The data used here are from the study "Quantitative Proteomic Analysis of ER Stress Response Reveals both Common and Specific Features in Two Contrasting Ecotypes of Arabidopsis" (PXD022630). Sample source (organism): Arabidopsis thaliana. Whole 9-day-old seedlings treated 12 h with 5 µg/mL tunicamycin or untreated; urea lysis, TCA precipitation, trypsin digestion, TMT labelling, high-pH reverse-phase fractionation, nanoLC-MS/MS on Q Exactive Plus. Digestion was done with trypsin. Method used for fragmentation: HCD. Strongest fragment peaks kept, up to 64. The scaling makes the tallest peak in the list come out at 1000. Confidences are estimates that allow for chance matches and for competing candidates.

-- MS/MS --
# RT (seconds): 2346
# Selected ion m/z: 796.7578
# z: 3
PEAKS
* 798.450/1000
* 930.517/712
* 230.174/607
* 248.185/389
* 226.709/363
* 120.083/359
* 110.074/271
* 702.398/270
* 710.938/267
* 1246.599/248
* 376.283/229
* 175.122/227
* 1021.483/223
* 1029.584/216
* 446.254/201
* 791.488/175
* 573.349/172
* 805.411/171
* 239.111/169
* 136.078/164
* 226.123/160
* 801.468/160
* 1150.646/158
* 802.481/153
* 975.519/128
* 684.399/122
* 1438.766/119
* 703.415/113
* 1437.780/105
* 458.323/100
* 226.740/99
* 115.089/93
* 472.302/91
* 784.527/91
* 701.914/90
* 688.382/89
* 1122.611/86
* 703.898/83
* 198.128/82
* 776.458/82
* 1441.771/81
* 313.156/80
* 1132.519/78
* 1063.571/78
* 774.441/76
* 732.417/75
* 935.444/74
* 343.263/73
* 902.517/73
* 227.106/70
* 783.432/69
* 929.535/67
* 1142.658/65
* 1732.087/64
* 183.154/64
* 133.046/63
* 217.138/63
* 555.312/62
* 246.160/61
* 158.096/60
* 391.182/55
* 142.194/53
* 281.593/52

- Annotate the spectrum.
  158.096 (y1-NH3+) | 175.122 (y1+) | 230.174 (whole tag) | 246.160 (y2+) | 313.156 (int PQS) | 343.263 (b1+) | 458.323 (y4+) | 472.302 (b2+) | 573.349 (y5+) | 684.399 (b4-H2O+) | 688.382 (y6+) | 702.398 (b4+) | 801.468 (b5+) | 802.481 (b5+ isotope) | 902.517 (a6+) | 930.517 (b6+) | 1021.483 (y9+) | 1029.584 (b7+) | 1132.519 (y10-NH3+) | 1142.658 (b8+) | 1246.599 (y11+) | 1437.780 (b11-NH3+) | 1438.766 (b11-NH3+ isotope)

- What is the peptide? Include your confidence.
  #1 (tmt)-IEETVEVLPQSMDDDLVAR (0.99)

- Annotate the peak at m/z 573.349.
  Peak at m/z 573.349, assigned y5+: the last 5 residues (DLVAR), charge 1+.

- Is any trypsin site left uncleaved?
  The peptide contains none.

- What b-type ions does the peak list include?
  b1, b2, b4, b5, b6, b7 and b8.

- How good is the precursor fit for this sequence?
  Computed m/z 796.7437, giving +17.7 ppm error.